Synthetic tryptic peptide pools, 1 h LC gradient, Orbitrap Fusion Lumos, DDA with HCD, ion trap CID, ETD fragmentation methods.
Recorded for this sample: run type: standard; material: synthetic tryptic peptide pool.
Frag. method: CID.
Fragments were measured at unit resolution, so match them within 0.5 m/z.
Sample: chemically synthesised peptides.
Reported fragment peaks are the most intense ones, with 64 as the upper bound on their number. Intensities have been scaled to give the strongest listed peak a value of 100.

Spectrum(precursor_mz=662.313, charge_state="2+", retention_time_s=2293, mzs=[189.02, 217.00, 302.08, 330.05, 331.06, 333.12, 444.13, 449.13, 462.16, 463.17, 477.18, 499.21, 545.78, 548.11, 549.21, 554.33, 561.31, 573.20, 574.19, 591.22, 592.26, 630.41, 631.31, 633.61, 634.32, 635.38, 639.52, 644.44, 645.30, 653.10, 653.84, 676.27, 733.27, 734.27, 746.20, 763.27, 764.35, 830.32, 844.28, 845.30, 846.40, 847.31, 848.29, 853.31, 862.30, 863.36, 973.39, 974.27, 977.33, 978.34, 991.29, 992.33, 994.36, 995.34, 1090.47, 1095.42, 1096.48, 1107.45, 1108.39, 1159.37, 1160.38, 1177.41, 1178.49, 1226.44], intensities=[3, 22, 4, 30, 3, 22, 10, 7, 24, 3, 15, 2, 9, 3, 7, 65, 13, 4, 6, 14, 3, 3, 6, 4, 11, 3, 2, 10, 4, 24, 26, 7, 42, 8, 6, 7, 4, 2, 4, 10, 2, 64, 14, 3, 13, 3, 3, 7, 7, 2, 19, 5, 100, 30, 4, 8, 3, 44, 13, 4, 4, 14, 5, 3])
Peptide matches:
* SEIFNGDVEWK | very strong
Modified residues: none
Monoisotopic mass: 1322.6143 Da
Bond coverage: 9 of 10
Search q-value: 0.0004
Fragment annotation:
mz,ion
994.36,y8
554.33,y9^2+
847.31,y7
1107.45,y9
733.27,y6
995.34,y8 isotope
330.05,b3
462.16,y3
653.10,precursor-H2O^2+
333.12,y2
217.00,b2
991.29,b9
477.18,b4
848.29,y7 isotope
1177.41,b10
591.22,b5
862.30,b8
561.31,y4
1108.39,y9 isotope
444.13,y3-H2O
845.30,b8-NH3
734.27,y6 isotope
676.27,y5
974.27,b9-NH3
763.27,b7
977.33,y8-NH3
449.13,a4
746.20,b7-NH3
574.19,b5-NH3
631.31,b6-NH3
992.33,b9 isotope
1178.49,b10 isotope
302.08,a3
1160.38,b10-NH3
844.28,b8-H2O
1159.37,b10-H2O
573.20,b5-H2O
1090.47,y9-NH3
764.35,b7 isotope
592.26,b5 isotope
463.17,y3 isotope
863.36,b8 isotope
189.02,a2
973.39,b9-H2O
830.32,y7-NH3
846.40,b8-NH3 isotope
978.34,y8-NH3 isotope